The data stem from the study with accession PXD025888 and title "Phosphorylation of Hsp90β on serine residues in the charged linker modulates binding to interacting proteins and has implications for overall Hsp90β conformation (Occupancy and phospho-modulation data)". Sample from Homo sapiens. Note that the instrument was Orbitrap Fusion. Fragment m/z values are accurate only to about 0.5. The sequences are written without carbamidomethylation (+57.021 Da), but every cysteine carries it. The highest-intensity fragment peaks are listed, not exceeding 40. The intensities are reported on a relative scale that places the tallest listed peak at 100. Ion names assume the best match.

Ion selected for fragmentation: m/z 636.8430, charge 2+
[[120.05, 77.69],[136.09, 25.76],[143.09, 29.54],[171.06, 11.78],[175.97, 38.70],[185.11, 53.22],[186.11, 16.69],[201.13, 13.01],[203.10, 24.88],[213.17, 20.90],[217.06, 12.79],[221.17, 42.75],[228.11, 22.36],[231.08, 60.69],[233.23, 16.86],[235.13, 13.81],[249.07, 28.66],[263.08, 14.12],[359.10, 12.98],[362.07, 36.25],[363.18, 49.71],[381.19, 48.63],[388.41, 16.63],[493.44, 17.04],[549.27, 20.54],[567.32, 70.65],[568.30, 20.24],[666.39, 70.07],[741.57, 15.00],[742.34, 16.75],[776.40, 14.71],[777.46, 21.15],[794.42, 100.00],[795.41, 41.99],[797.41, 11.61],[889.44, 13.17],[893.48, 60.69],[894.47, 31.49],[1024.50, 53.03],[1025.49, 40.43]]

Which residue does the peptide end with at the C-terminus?
Arginine, i.e. R.

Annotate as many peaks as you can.
185.11 y1
221.17 a2
231.08 b2-H2O
249.07 b2
362.07 b3-H2O
363.18 y3-H2O
381.19 y3
549.27 y4-H2O
567.32 y4
568.30 y4 iso1
666.39 y5
776.40 y6-H2O
777.46 y6-NH3
794.42 y6
795.41 y6 iso1
893.48 y7
894.47 y7 iso1
1024.50 y8
1025.49 y8 iso1

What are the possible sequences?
{"FTMVQVWPVR(+10)": "high, 99%"}

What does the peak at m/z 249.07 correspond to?
m/z 249.07 is assigned as b2, that is, the first 2 residues (FT), charge 1+.

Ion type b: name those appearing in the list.
b2.

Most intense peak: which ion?
Peak m/z 794.42 -> y6: the last 6 residues (QVWPVR), charge 1+.